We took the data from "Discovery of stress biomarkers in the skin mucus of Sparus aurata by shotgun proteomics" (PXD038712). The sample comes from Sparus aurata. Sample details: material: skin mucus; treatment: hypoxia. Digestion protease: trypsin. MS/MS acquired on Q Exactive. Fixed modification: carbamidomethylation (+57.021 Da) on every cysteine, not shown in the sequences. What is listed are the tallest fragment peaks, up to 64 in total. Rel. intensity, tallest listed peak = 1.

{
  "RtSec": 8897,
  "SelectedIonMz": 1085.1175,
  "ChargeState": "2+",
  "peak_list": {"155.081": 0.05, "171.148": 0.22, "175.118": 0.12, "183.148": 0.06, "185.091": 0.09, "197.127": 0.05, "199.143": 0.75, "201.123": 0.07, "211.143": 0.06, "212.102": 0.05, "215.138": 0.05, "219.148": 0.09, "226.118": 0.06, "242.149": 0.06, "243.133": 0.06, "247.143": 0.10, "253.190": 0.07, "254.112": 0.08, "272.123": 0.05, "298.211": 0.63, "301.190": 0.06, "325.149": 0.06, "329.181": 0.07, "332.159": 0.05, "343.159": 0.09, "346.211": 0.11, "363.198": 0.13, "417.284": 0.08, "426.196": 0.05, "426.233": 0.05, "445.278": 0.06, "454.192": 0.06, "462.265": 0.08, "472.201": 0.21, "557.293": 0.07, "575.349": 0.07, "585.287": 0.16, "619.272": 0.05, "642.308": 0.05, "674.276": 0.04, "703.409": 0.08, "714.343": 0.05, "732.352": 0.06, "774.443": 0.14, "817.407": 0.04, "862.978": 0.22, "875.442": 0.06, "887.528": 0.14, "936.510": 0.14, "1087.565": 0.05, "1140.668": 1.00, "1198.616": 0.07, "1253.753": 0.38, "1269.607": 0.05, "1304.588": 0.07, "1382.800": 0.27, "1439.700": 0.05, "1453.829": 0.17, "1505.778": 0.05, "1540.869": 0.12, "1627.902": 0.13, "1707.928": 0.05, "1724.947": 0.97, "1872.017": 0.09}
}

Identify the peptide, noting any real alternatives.
1) VVVFPSSAELGPVLAQLVTSR (0.99)

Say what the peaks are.
internal GP: 155.081
a2+: 171.148
y1+: 175.118
internal PS: 185.091
internal PV: 197.127
b2+: 199.143
internal VT: 201.123
internal EL-CO: 215.138
internal VF-CO: 219.148
internal QL: 242.149
internal EL: 243.133
internal VF: 247.143
internal PSS-H2O: 254.112
internal PSS: 272.123
b3+: 298.211
internal FPS: 332.159
internal PSSA: 343.159
internal VVF: 346.211
y3+: 363.198
a4+: 417.284
b4+: 445.278
y4+: 462.265
internal PSSAE: 472.201
y5+: 575.349
internal PSSAEL: 585.287
y6+: 703.409
y7+: 774.443
y17++: 862.978
y8+: 887.528
y18++: 936.510
y11+: 1140.668
y12+: 1253.753
y13+: 1382.800
y14+: 1453.829
y15+: 1540.869
y16+: 1627.902
y17-NH3+: 1707.928
y17+: 1724.947
y18+: 1872.017

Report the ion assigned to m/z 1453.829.
At m/z 1453.829: y14+, corresponding to the last 14 residues (AELGPVLAQLVTSR), charge 1+.

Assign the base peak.
The ion y11+ accounts for m/z 1140.668: the last 11 residues (GPVLAQLVTSR), charge 1+.

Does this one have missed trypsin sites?
Zero.